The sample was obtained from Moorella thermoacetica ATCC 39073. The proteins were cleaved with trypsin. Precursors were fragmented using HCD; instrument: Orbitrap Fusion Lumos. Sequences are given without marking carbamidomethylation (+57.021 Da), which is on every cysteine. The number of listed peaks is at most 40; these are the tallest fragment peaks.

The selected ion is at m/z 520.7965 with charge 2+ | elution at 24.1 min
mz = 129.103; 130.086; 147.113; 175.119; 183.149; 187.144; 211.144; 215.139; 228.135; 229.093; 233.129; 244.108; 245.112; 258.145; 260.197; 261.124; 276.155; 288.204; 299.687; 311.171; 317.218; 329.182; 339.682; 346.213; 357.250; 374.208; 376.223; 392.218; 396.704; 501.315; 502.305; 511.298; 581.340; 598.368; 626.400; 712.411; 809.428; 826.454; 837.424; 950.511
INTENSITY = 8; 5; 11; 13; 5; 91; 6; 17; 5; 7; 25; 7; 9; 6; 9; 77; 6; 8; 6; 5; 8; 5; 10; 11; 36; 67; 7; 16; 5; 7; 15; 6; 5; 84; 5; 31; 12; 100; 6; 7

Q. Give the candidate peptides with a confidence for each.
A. TLNNPNVIR
P(correct): 0.99

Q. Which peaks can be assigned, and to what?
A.
m/z 175.119: y1 +R
m/z 288.204: y2 +I
m/z 501.315: y4 +NV
m/z 598.368: y5 +P
m/z 299.687: y5^2+
m/z 712.411: y6 +N
m/z 826.454: y7 +N
m/z 215.139: b2 +TL
m/z 329.182: b3 +N
m/z 581.340: y5-17
m/z 809.428: y7-17
m/z 311.171: b3-18
m/z 187.144: a2
m/z 228.135: int(LN)
m/z 229.093: int(NN)